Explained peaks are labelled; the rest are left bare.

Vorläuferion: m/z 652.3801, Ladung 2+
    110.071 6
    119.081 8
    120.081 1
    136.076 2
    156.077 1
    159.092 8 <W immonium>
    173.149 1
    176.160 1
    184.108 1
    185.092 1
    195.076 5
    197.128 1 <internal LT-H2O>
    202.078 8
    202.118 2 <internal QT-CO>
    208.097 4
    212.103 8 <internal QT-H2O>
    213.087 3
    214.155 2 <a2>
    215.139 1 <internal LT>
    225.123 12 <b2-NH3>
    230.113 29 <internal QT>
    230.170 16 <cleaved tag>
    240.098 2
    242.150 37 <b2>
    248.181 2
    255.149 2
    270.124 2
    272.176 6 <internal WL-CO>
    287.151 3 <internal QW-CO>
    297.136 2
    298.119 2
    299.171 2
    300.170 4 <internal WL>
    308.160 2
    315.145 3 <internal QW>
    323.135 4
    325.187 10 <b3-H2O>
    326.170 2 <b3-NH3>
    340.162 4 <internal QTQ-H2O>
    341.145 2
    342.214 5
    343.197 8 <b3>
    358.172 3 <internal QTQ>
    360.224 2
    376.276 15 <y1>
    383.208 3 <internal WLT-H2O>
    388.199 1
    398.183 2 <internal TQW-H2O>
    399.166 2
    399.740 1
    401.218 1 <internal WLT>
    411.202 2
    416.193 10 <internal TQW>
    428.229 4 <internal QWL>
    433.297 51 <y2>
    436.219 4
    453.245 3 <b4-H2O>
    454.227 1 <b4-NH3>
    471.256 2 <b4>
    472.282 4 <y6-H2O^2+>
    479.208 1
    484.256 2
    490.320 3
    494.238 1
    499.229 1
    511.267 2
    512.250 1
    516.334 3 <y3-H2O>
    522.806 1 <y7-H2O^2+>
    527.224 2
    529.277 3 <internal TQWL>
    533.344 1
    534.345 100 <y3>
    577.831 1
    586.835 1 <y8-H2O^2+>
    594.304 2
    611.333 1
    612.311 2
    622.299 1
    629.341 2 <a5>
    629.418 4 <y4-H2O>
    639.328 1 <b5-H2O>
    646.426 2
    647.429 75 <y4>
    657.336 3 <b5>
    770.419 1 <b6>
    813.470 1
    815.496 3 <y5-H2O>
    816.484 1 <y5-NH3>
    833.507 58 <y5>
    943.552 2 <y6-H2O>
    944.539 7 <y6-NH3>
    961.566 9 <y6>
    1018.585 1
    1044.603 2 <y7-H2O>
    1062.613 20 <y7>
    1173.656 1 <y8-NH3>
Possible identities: {"LQTQWLTGK[TMT6plex]": "99%"}
Modified residues: a TMT 6/10/11-plex tag on K9 | Monoisotopic mass: 1302.7499 Da | From protein: Peptidase M61 (EG352_04780, A0AAD0YUH4) | Residues: 609-617 | Stretches of unproven order: L1-Q2

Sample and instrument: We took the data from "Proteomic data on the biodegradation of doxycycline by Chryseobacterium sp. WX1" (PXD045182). Species sampled: Chryseobacterium sp. P567. Sample details: strain: WX1; material: cells; time: 24 h; medium: doxycycline degradation medium. Proteolysis: trypsin. The peptide ions were fragmented by HCD; the mass spectrometer was Orbitrap Exploris 480.